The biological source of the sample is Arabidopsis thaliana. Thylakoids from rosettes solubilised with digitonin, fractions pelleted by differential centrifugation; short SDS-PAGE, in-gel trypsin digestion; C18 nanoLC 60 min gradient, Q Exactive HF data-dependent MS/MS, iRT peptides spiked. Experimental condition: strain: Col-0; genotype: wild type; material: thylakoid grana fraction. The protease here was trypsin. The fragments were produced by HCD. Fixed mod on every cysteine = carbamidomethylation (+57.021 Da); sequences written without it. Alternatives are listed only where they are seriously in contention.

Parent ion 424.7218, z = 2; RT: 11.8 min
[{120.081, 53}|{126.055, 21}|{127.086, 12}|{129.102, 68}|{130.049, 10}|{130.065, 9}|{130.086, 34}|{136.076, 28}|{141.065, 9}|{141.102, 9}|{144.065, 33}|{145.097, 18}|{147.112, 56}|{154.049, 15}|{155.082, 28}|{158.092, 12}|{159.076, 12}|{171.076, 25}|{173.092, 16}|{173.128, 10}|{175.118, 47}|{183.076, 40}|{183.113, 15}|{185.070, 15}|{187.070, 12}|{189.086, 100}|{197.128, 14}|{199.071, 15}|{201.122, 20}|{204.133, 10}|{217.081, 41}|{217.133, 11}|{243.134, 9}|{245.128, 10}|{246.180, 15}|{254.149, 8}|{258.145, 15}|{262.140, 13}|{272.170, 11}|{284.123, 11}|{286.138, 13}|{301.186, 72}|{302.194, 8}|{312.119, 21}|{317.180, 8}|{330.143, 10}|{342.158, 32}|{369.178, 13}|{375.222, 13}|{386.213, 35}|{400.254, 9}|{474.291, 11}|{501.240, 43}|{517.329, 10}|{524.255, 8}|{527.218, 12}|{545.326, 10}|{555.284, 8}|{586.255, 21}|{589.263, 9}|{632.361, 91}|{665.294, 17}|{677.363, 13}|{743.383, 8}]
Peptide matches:
1. SEDASLVK	fairly high
Modifications: none | Calculated mass: 847.4287 Da | Precursor error: +0.4 ppm | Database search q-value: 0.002 | Source protein: DNA gyrase subunit A, chloroplastic/mitochondrial (GYRA, Q9CAF6) | Measured neutral mass: 847.429 Da
Fragment assignments:
129.102,y1-H2O
130.086,y1-NH3
147.112,y1
189.086,a2
199.071,b2-H2O
217.081,b2
246.180,y2
517.329,y5
632.361,y6
743.383,y7-H2O